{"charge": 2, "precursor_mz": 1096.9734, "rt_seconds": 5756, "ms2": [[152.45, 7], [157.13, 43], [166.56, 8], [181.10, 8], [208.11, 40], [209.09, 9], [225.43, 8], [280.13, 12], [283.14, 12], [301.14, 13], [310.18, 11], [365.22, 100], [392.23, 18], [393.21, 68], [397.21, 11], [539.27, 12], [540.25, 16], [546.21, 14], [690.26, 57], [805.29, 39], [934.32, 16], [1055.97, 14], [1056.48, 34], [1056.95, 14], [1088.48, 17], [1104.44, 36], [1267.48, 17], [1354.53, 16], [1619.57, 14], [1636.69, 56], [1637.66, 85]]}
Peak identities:
y_2+: 310.18
y_3+: 397.21
y_4+: 546.21
y_6+: 690.26
y_7+: 805.29
y_8+: 934.32
y_10+: 1104.44
y_11+: 1267.48
y_12+: 1354.53
b_2-H2O+: 208.11
b_2-NH3+: 209.09
b_3-NH3+: 280.13
b_4-H2O+: 392.23
b_4-NH3+: 393.21
b_5-H2O+: 539.27
b_5-NH3+: 540.25
int(PGQ): 283.14
Hits: {"QPAIM[+15.9949]PGQSYGLEDGSC[+45.9877]SYK": "high, 99%"}
Formula: C92H141N23O33S3; Bond coverage: 9 of 19; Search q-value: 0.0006; From protein: Heterogeneous nuclear ribonucleoprotein L (HNRNPL, P14866); Residues: 456-475; Taxon: Homo sapiens; Order not shown by the fragments: Q1-Q8, G11-L12, G15-S16, Y19-K20

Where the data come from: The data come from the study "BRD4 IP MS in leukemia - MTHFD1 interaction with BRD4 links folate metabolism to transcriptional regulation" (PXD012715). The sample analysed here came from Homo sapiens. Sample details: material: nuclear extract of leukemia cells; extract: BRD4 immunopurification, on-bead digest. The proteins had been digested by trypsin. Spectra were acquired by HCD fragmentation; the instrument was Q Exactive.